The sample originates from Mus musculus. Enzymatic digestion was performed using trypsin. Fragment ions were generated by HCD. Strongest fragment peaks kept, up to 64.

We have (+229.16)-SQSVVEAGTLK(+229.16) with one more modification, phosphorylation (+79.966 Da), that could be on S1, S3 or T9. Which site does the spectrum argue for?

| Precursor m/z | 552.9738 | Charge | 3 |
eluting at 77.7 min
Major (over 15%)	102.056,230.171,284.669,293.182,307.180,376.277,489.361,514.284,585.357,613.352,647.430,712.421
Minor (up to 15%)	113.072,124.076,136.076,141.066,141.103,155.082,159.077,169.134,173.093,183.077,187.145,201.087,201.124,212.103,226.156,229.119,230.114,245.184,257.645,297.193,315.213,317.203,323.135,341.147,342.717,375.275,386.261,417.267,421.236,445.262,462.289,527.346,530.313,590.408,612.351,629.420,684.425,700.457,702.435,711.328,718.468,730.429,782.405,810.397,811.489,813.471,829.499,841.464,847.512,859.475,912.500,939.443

Ion(s) b1 at 317.203 and b2 at 445.262: match for S3, no match for S1. There is a fit between y3 at 590.408, y4 at 647.430 and y5 at 718.468 and S3, and none between y3 at 590.408, y4 at 647.430 and y5 at 718.468 and T9. The position is S3, as in (+229.16)-SQS(+79.97)VVEAGTLK(+229.16).

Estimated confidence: 0.99
Identified fragments:
376.277	y1
489.361	y2
245.184	y2^2+
590.408	y3
647.430	y4
718.468	y5
847.512	y6
317.203	b1
445.262	b2
711.328	b4
810.397	b5
939.443	b6
629.420	y4-18
315.213	y4-18^2+
700.457	y5-18
829.499	y6-18
514.284	b3-98
613.352	b4-98
712.421	b5-98
841.464	b6-98
912.500	b7-98
417.267	a2
782.405	a5
141.066	int(GT-18)
159.077	int(GT)
173.093	int(EA-28)
183.077	int(EA-18)
201.087	int(EA)
201.124	int(VE-28)
212.103	int(AGT-18)
229.119	int(VE)
230.114	int(AGT)
102.056	E immonium
230.171	cleaved tag